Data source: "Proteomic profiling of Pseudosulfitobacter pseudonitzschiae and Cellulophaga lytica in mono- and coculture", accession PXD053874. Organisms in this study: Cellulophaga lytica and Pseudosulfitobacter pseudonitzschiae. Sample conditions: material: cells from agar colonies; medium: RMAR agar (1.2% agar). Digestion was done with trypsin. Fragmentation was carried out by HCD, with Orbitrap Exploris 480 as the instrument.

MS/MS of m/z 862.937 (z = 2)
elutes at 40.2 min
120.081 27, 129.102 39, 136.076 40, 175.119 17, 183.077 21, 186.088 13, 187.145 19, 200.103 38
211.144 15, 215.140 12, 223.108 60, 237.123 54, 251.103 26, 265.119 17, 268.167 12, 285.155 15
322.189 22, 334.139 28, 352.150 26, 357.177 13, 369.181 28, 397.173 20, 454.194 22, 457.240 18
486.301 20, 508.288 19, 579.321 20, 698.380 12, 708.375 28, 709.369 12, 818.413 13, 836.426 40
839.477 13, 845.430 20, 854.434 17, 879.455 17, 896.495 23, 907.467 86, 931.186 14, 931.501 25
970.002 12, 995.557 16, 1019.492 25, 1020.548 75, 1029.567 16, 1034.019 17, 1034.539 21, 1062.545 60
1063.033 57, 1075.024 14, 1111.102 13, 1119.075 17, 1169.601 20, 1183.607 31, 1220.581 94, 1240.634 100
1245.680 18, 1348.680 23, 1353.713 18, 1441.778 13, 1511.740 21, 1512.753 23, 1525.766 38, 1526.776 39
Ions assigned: [(175.119, "y1 +R"), (322.189, "y2 +F"), (508.288, "y4 +SV"), (579.321, "y5 +A"), (708.375, "y6 +E"), (836.426, "y7 +Q"), (907.467, "y8 +A"), (1020.548, "y9 +L"), (1183.607, "y10 +Y"), (1240.634, "y11 +G"), (1353.713, "y12 +I"), (1525.766, "y14 +N(deam)G"), (200.103, "b2 +AQ"), (818.413, "b8"), (183.077, "b2-NH3"), (120.081, "imm F"), (136.076, "imm Y"), (1526.776, "y14 isotope")]
Likeliest peptide: AQN(deam)GIGYLAQEASVFR (98%)
Intensity explained: 38%
Cleavages seen: 12 of 15
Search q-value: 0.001
Species: Cellulophaga lytica
Measured neutral mass: 1723.859 Da
Residues whose order the peaks leave open: A1-Q2, N3-G4, S13-V14